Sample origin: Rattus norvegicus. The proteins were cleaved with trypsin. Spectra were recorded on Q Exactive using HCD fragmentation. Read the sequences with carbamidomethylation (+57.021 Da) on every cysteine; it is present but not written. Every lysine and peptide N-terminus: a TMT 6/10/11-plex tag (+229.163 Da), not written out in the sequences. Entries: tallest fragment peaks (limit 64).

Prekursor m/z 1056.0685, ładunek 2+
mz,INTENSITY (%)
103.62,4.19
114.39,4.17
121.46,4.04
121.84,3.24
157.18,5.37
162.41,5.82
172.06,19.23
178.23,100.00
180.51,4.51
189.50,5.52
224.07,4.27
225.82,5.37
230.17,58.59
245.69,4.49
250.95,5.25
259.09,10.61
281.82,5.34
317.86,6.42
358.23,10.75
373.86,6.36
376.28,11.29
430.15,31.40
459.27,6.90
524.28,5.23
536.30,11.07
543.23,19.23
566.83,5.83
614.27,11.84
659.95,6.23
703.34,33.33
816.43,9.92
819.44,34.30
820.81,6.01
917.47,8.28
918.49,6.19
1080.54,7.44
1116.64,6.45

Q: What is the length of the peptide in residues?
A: It contains 13 residues.

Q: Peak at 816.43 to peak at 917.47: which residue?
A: The spacing of 101.04 matches threonine (T), whose residue mass is 101.05.

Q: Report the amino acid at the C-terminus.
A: Residue: lysine (K).

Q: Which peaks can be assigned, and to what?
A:
* 376.28 = y1 +K
* 536.30 = y2 +C
* 819.44 = y4 +PW
* 358.23 = b1 +Q
* 703.34 = b4 +ESE
* 816.43 = b5 +I
* 917.47 = b6 +T
* 1080.54 = b7 +Y
* 459.27 = a2
* 230.17 = cleaved tag

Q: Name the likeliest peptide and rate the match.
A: QESEITYLVPWCK
Reliability: confident, 99%
Also possible: -

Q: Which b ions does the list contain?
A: b1, b4, b5, b6 and b7.

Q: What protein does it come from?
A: NIPSNAP domain-containing protein (Nipsnap3a, D3ZU73), residues 124 to 136; the same sequence is also encoded elsewhere (other genes: 1).

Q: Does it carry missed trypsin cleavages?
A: None were missed.